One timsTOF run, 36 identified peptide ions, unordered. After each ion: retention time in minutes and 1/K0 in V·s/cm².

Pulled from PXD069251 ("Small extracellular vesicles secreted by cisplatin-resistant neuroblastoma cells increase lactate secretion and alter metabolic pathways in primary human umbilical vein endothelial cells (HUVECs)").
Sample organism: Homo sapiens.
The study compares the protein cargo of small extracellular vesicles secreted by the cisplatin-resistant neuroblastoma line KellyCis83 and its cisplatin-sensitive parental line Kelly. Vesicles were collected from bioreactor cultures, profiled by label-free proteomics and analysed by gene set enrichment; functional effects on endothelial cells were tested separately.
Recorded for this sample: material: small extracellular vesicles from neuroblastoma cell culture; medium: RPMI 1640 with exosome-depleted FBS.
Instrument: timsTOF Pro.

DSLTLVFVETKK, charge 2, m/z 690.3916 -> 1/K0 1.026, RT 34.8 min
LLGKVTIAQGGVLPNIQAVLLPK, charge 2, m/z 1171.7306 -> 1/K0 1.321, RT 51.2 min
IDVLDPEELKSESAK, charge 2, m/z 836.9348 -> 1/K0 1.129, RT 30.0 min
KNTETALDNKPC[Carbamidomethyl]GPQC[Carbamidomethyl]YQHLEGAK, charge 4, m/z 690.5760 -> 1/K0 0.900, RT 16.0 min
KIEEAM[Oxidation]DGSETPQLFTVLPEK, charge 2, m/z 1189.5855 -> 1/K0 1.263, RT 37.3 min
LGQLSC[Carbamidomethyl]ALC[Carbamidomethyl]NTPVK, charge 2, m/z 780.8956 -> 1/K0 1.043, RT 29.7 min
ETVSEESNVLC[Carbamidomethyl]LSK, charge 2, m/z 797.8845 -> 1/K0 1.053, RT 28.6 min
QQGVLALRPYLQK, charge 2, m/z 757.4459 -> 1/K0 1.065, RT 29.6 min
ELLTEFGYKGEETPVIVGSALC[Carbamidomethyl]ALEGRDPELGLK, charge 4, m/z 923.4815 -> 1/K0 1.156, RT 54.8 min
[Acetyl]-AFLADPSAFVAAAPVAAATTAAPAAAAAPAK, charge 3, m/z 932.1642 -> 1/K0 1.262, RT 54.5 min
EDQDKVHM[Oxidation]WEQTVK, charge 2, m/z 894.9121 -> 1/K0 1.091, RT 16.8 min
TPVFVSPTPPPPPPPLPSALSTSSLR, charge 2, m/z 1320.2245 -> 1/K0 1.378, RT 47.6 min
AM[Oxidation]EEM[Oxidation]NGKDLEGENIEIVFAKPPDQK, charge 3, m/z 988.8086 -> 1/K0 1.151, RT 32.1 min
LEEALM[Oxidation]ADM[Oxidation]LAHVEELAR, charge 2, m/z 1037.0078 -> 1/K0 1.270, RT 36.8 min
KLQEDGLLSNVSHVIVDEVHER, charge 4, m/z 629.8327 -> 1/K0 0.897, RT 39.9 min
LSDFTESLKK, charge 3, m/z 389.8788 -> 1/K0 0.725, RT 19.2 min
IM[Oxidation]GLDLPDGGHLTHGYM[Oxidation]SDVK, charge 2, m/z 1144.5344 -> 1/K0 1.216, RT 29.3 min
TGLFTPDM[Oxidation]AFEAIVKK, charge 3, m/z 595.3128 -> 1/K0 0.868, RT 43.8 min
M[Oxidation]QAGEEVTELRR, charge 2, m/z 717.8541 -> 1/K0 0.992, RT 13.8 min
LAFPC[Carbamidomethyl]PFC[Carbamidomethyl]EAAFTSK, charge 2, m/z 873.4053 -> 1/K0 1.084, RT 45.7 min
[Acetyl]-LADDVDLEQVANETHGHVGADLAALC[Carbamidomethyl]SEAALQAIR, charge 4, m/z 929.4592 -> 1/K0 1.128, RT 51.2 min
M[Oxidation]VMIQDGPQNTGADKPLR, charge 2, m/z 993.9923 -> 1/K0 1.138, RT 20.0 min
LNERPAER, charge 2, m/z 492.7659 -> 1/K0 0.847, RT 8.9 min
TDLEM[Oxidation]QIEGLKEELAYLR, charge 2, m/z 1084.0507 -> 1/K0 1.238, RT 52.8 min
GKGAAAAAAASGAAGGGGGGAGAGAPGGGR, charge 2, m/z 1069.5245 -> 1/K0 1.144, RT 10.9 min
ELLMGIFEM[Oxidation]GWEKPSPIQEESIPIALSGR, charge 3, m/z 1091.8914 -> 1/K0 1.078, RT 56.5 min
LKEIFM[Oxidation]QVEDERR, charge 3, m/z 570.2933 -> 1/K0 0.826, RT 20.9 min
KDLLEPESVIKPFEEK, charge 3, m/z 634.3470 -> 1/K0 0.951, RT 34.5 min
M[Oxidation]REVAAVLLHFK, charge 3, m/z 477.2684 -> 1/K0 0.805, RT 27.9 min
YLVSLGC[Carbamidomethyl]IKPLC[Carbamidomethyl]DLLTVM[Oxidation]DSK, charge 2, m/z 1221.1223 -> 1/K0 1.305, RT 52.4 min
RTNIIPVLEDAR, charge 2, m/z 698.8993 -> 1/K0 0.991, RT 27.9 min
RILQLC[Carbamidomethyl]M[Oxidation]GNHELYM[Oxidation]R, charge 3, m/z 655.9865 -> 1/K0 0.911, RT 21.1 min
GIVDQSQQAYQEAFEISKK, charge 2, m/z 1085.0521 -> 1/K0 1.239, RT 35.6 min
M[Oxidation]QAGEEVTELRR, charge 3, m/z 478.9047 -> 1/K0 0.783, RT 13.7 min
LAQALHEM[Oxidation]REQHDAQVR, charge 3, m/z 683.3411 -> 1/K0 0.920, RT 9.7 min
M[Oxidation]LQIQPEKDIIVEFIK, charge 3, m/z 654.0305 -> 1/K0 0.884, RT 46.2 min